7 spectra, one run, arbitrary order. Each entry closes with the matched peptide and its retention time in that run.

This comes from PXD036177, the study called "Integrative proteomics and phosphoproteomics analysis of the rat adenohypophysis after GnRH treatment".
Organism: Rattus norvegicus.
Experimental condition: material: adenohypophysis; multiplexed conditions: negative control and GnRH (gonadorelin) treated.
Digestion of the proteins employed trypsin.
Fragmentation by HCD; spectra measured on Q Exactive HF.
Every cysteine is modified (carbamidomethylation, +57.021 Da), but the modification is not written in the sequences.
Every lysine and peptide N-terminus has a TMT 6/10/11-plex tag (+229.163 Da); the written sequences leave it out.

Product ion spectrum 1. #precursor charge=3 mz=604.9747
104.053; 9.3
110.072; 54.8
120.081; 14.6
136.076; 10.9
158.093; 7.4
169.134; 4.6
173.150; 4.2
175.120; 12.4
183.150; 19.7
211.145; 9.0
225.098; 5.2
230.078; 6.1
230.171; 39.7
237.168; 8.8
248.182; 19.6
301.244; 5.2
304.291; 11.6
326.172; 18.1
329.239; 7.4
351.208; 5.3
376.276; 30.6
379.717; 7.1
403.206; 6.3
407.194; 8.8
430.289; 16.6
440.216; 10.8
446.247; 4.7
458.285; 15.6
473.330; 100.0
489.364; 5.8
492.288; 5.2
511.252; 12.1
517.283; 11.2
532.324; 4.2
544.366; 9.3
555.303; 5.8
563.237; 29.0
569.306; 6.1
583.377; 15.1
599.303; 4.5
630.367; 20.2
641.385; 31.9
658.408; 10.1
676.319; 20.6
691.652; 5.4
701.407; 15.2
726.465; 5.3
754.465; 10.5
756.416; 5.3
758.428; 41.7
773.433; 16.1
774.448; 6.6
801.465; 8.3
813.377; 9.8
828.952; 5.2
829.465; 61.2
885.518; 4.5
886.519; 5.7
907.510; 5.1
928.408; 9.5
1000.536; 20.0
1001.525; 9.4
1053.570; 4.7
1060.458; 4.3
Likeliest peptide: VTPNLMDHLCGNGR
Reliability: 99%
Fragment annotation: y1 (175.12) | y4 (403.21) | y5 (563.24) | y6 (676.32) | y7 (813.38) | y7^2 (407.19) | y8 (928.41) | b1 (329.24) | b2 (430.29) | b4 (641.39) | b5 (754.47) | b7 (1000.54) | b8^2 (569.31) | y1-17 (158.09) | a1 (301.24) | precursor-17^3 (599.30) | immonium M (104.05) | immonium H (110.07) | whole tag (230.17)
Probably co-isolated: SEALAGAPLDNAPK/3 at m/z 604.68, with y1 (376.28) | b2 (446.25) | y2 (473.33) | b3 (517.28) | y3 (544.37) | b4 (630.37) | y4 (658.41) | b5 (701.41) | b6 (758.43) | y5 (773.43) | b7 (829.47) | y6 (886.52)
Retention time: 35.4 min

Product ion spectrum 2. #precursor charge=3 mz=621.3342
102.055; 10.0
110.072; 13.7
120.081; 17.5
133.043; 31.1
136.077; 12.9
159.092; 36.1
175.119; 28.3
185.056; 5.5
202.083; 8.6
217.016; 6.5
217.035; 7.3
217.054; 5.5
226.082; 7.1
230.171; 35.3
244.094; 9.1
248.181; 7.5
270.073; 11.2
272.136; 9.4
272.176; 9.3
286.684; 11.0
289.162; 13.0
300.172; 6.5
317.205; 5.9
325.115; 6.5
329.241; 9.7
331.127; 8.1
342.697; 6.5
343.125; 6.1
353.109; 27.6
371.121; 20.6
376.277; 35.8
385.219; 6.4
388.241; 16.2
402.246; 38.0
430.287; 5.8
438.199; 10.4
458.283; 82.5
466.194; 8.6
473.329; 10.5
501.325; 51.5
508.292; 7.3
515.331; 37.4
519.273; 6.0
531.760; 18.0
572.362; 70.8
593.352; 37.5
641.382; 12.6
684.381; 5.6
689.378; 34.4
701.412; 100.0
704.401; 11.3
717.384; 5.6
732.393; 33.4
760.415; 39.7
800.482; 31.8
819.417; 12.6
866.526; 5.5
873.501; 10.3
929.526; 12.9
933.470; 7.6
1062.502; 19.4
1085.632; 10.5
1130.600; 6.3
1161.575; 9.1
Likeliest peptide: SALACSNEVWILNR
Reliability: 99%
Fragment annotation: y1 (175.12) | y2 (289.16) | y3 (402.25) | y4 (515.33) | y5 (701.41) | y6 (800.48) | y7 (929.53) | y9 (1130.60) | b1 (317.21) | b2 (388.24) | b3 (501.33) | b4 (572.36) | b5 (732.39) | b7 (933.47) | b8 (1062.50) | b9 (1161.58) | y2-17 (272.14) | y3-17 (385.22) | y5-17 (684.38) | y5-17^2 (342.70) | a3 (473.33) | a5 (704.40) | int. SN (202.08) | int. NE-18 (226.08) | int. NE (244.09) | int. WI-28 (272.18) | int. WI (300.17) | int. SNE (331.13) | immonium E (102.06) | immonium C(cam) (133.04) | immonium W (159.09) | whole tag (230.17)
Retention time: 46.1 min

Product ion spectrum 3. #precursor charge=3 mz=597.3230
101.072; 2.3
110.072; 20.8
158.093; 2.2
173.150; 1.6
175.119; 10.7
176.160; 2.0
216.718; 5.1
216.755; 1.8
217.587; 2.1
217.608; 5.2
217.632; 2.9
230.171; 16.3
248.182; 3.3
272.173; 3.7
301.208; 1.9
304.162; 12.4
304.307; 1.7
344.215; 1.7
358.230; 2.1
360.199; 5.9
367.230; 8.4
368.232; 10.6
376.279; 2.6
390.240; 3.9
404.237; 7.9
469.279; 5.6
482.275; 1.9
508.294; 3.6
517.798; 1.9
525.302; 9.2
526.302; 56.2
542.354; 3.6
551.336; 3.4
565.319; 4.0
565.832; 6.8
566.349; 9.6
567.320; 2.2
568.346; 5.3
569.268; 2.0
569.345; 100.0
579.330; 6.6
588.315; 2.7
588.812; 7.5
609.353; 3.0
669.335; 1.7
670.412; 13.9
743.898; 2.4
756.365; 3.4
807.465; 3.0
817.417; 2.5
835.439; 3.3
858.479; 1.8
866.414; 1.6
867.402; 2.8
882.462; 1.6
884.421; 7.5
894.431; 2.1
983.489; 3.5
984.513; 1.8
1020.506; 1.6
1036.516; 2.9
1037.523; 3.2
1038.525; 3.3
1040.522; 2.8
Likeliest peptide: QLAQHVQSLHDER
Reliability: 99%
Fragment annotation: y1 (175.12) | y2 (304.16) | y5 (669.34) | y6 (756.37) | y7 (884.42) | y8 (983.49) | b1 (358.23) | b3 (542.35) | b4 (670.41) | b5 (807.47) | b5^2 (404.24) | b7^2 (517.80) | b11^2 (743.90) | y1-17 (158.09) | y7-18 (866.41) | y7-17 (867.40) | b9-17^2 (609.35) | immonium Q (101.07) | immonium H (110.07) | whole tag (230.17)
Retention time: 16.9 min

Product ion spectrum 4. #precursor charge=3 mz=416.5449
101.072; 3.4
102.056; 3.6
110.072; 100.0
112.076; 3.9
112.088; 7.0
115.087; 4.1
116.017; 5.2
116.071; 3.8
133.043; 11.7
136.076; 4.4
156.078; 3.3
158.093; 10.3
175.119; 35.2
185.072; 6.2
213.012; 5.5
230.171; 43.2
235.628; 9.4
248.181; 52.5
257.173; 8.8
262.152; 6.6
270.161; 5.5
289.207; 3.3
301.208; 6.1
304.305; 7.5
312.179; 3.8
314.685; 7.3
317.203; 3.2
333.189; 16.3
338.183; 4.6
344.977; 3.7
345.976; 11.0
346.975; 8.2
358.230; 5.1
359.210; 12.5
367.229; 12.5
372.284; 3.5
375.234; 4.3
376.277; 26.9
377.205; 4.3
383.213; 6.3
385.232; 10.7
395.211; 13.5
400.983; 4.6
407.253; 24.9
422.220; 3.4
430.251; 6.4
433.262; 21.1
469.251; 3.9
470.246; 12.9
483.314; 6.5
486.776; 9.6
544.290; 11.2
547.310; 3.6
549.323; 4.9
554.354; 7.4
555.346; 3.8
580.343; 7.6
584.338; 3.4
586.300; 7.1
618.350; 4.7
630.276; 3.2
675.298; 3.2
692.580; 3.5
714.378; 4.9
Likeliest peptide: M[+15.9949]IGACHASR
Reliability: 99%
Fragment annotation: y1 (175.12) | y2 (262.15) | y3 (333.19) | y4 (470.25) | y4^2 (235.63) | y5 (630.28) | b1 (377.21) | b3 (547.31) | b4 (618.35) | y1-17 (158.09) | b3-64 (483.31) | b4-64 (554.35) | b5-64 (714.38) | precursor-64^3 (395.21) | immonium H (110.07) | immonium R-17 (112.09) | immonium C(cam) (133.04) | whole tag (230.17)
Retention time: 8.8 min

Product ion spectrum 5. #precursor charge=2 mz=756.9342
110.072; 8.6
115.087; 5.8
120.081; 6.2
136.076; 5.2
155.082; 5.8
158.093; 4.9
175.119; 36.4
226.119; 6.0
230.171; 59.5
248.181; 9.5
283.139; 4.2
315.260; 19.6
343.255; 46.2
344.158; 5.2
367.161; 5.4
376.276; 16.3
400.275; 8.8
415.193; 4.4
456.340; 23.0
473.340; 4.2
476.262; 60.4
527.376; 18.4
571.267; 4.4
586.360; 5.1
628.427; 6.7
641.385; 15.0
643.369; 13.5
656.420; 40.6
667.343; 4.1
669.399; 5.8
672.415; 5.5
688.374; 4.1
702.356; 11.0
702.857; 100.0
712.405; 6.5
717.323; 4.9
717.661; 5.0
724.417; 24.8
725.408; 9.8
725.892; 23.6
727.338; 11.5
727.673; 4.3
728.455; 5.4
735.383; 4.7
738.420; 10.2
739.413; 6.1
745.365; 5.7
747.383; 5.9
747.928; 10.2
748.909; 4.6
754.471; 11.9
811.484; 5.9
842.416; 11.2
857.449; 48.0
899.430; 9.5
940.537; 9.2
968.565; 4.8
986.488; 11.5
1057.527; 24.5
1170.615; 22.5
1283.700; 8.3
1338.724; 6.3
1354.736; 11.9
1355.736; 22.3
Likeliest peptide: LLAEPAGSLAGER
Reliability: 99%
Fragment annotation: y1 (175.12) | y9 (857.45) | y10 (986.49) | y11 (1057.53) | y12 (1170.62) | b1 (343.26) | b2 (456.34) | b3 (527.38) | b4 (656.42) | b8 (968.57) | y1-17 (158.09) | y3-17 (344.16) | y4-17 (415.19) | a1 (315.26) | a4 (628.43) | precursor-18^2 (747.93) | int. PAG (226.12) | whole tag (230.17)
Retention time: 38.9 min

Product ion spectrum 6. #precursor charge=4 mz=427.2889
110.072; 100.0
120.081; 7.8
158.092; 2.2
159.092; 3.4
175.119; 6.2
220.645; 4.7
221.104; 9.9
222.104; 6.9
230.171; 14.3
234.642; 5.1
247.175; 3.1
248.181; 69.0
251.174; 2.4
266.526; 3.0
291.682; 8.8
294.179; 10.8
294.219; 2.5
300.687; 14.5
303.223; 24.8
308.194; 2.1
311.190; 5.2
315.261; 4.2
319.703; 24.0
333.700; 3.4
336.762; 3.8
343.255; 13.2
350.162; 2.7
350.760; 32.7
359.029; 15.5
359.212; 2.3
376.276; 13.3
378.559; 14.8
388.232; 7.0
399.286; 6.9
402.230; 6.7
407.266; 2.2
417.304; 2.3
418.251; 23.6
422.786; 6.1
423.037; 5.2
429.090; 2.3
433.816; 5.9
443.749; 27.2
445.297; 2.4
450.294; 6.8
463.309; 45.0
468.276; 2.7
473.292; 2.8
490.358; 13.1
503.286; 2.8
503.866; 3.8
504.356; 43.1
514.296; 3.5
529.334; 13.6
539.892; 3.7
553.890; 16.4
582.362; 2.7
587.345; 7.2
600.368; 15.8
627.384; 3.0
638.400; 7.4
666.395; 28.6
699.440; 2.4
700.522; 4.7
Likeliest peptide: KIPPLVHSK
Reliability: 99%
Fragment annotation: y1 (376.28) | y2 (463.31) | y3 (600.37) | y3^2 (300.69) | y4 (699.44) | b1^2 (294.22) | b2 (700.52) | b2^2 (350.76) | b3^2 (399.29) | b5^2 (504.36) | b6^2 (553.89) | y2-18 (445.30) | y3-18 (582.36) | y3-18^2 (291.68) | precursor-18^4 (422.79) | precursor-17^4 (423.04) | int. PPLV (407.27) | immonium H (110.07) | whole tag (230.17)
Retention time: 29.2 min

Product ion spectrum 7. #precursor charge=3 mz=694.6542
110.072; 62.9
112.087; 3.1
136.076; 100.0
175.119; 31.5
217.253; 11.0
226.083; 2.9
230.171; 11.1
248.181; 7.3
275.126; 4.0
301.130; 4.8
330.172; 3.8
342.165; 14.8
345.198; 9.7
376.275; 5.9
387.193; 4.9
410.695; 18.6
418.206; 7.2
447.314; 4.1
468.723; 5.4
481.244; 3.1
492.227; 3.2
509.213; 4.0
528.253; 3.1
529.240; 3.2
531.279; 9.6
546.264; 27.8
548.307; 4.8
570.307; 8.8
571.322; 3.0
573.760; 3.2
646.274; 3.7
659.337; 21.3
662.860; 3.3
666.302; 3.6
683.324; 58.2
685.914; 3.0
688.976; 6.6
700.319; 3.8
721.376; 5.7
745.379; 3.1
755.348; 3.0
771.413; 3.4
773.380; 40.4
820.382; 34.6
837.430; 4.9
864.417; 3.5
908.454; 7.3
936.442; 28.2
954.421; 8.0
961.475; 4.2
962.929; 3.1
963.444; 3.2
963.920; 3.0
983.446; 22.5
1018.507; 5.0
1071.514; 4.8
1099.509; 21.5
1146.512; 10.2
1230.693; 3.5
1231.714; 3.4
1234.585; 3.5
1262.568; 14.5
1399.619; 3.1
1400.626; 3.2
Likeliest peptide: DWQNYYYHHQQDR
Reliability: 99%
Fragment annotation: y1 (175.12) | y3 (418.21) | y4 (546.26) | y5 (683.32) | y5^2 (342.17) | y6 (820.38) | y6^2 (410.70) | y7 (983.45) | y7^2 (492.23) | y8 (1146.51) | y8^2 (573.76) | b1 (345.20) | b2 (531.28) | b3 (659.34) | b4 (773.38) | b5 (936.44) | b6 (1099.51) | b7 (1262.57) | b8 (1399.62) | b8^2 (700.32) | b12^2 (954.42) | y4-18 (528.25) | y4-17 (529.24) | y5-17 (666.30) | a5 (908.45) | a6 (1071.51) | precursor-17^3 (688.98) | int. HH (275.13) | int. YH (301.13) | int. HQQD (509.21) | immonium H (110.07) | immonium R-17 (112.09) | immonium Y (136.08) | whole tag (230.17) | b8 13C (1400.63)
Retention time: 25.1 min